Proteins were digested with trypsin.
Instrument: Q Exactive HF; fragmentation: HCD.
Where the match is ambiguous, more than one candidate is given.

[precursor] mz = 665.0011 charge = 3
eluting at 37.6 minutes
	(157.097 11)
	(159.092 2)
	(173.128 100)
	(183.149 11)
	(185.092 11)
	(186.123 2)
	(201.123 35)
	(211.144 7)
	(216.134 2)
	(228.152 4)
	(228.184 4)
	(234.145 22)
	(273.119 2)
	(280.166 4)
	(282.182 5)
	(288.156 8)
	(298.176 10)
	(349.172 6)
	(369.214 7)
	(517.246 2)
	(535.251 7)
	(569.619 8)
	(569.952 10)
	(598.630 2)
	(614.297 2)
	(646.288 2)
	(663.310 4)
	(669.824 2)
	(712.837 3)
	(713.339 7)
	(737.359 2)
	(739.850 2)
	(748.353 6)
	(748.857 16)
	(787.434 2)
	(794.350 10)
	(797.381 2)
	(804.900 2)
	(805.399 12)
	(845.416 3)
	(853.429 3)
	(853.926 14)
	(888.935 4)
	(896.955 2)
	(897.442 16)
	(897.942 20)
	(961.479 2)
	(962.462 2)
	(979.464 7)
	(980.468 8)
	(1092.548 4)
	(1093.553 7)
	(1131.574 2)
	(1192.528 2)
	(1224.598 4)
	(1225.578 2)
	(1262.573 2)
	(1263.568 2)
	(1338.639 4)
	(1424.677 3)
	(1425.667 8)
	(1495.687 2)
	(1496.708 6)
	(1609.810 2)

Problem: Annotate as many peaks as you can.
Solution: 157.097 [internal SP-CO] | 159.092 [imm(W)] | 173.128 [a2+] | 183.149 [internal PL-CO] | 185.092 [internal SP] | 201.123 [b2+] | 211.144 [internal PL] | 216.134 [y2-H2O+] | 234.145 [y2+] | 273.119 [internal ASN] | 280.166 [internal SPL-H2O] | 282.182 [internal PLA] | 288.156 [b3+] | 298.176 [internal SPL] | 349.172 [y3+] | 369.214 [internal SPLA] | 517.246 [y4-H2O+] | 535.251 [y4+] | 614.297 [internal PLASNM] | 646.288 [y5-NH3+] | 663.310 [y5+] | 712.837 [y11++] | 748.353 [y12++] | 794.350 [y6+] | 804.900 [y13++] | 853.429 [y14++] | 979.464 [y7+] | 980.468 [y7+ isotope] | 1092.548 [y8+] | 1424.677 [y11+]

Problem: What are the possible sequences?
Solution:
1. TVSPLASNMLK[Carbamidomethyl]MQWDSK, 90%